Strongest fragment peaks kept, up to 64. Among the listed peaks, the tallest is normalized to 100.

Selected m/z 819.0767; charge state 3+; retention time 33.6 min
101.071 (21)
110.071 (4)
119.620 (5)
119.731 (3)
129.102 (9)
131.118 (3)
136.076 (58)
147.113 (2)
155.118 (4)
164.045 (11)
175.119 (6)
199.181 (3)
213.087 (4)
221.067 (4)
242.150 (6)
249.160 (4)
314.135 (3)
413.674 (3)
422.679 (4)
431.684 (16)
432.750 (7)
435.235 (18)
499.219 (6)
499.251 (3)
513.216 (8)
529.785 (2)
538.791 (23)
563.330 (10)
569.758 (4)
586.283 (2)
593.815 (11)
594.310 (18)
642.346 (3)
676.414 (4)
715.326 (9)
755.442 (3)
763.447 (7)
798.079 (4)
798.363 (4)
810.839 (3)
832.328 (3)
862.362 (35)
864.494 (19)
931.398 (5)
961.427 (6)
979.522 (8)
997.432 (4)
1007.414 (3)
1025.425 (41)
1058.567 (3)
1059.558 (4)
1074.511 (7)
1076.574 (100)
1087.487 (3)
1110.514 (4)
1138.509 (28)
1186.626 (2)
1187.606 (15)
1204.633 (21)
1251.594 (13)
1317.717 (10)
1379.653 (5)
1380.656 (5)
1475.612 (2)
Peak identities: {"y1 +R": 175.119, "y3 +PY": 435.235, "y4 +K": 563.330, "y5 +I": 676.414, "y6 +S": 763.447, "y7 +T": 864.494, "y7^2+": 432.750, "y8 +D": 979.522, "y9 +P": 1076.574, "y9^2+": 538.791, "y10 +Q": 1204.633, "y11 +I": 1317.717, "b1 +[Delta:H(2)C(2)]-K": 155.118, "b5": 499.251, "b6 +S": 586.283, "b7 +E": 715.326, "b8 +M[Oxidation]": 862.362, "b8^2+": 431.684, "b9 +Y": 1025.425, "b9^2+": 513.216, "b10 +L": 1138.509, "b10^2+": 569.758, "b11 +I": 1251.594, "b12 +Q": 1379.653, "y9-H2O": 1058.567, "y9-H2O^2+": 529.785, "y10-H2O": 1186.626, "y10-NH3": 1187.606, "y10-H2O^2+": 593.815, "y10-NH3^2+": 594.310, "b8-CH4SO": 798.363, "b8-H2O^2+": 422.679, "b9-CH4SO": 961.427, "b9-H2O": 1007.414, "b10-CH4SO": 1074.511, "a9": 997.432, "a10": 1110.514, "int. PD": 213.087, "int. IQ": 242.150, "int. PDT": 314.135, "int. PDTSIK": 642.346, "imm. Q": 101.071, "imm. Y": 136.076, "b12 M+1": 1380.656}
Match: [Delta:H(2)C(2)]-KGGETSEM[Oxidation]YLIQPDTSIKPYR
Confidence: weak

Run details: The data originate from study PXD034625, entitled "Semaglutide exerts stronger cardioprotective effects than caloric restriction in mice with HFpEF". The analysed material came from Mus musculus. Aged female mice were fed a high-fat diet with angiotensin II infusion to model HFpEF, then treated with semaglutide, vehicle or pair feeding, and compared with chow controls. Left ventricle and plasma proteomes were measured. Experimental condition: material: blood plasma. Cleaved with trypsin. MS2 fragmentation method: HCD.